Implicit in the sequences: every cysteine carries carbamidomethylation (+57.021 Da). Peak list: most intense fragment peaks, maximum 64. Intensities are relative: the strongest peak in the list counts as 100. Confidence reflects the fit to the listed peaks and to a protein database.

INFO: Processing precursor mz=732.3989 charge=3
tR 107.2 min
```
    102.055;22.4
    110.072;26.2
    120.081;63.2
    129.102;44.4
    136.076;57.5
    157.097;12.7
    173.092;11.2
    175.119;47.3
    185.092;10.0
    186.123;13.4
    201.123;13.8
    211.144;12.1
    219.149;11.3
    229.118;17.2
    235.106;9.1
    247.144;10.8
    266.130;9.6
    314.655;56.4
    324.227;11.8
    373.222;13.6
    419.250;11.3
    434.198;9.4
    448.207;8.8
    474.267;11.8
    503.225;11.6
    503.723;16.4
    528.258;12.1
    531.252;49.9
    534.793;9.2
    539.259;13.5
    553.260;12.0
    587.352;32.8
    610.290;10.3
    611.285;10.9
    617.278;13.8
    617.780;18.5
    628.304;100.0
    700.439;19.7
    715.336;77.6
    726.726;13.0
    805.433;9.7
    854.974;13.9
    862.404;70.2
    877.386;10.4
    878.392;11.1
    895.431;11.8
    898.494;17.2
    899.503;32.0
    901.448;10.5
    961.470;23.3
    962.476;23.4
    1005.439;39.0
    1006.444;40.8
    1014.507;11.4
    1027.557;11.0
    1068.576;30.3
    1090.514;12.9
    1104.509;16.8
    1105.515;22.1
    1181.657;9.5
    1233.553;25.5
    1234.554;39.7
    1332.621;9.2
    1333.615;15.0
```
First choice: ATEGKWEVLIGSSHILTPTR
Chance of being right: 0.99
Other candidates: -
Mods: none; Formula: C98H159N27O30; Theoretical neutral mass: 2194.1746 Da; Precursor error: +0.1 ppm; Intensity explained: 19%; Protein: Syntaxin-binding protein 2 (Stxbp2, Q64324); Location: 556-575; Taxon: Mus musculus; Precursor neutral mass: 2194.175 Da
Fragment ions: 102.055 (E immonium); 110.072 (H immonium); 173.092 (b2); 175.119 (y1); 373.222 (y3); 419.250 (y7(2+)); 474.267 (y4); 534.793 (y10(2+)); 587.352 (y5); 700.439 (y6); 726.726 (precursor-NH3(3+)); 854.974 (y15(2+)); 901.448 (b8); 1068.576 (y10); 1181.657 (y11)
Likely co-fragmented peptide: YGGLHFSDQVEVFSPPGSDR (3+), giving 434.198 (y4); 528.258 (b5); 531.252 (y5); 628.304 (y6); 715.336 (y7); 862.404 (y8); 877.386 (b8); 961.470 (y9); 1005.439 (b9); 1090.514 (y10); 1104.509 (b10); 1233.553 (b11); 1332.621 (b12)

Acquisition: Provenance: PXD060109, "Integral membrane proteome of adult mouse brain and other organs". The sample derives from Mus musculus. The sample: genotype: wild type; material: lung; extract: integral membrane fraction (carbonate-extracted); time: adult. Protein cleavage by trypsin.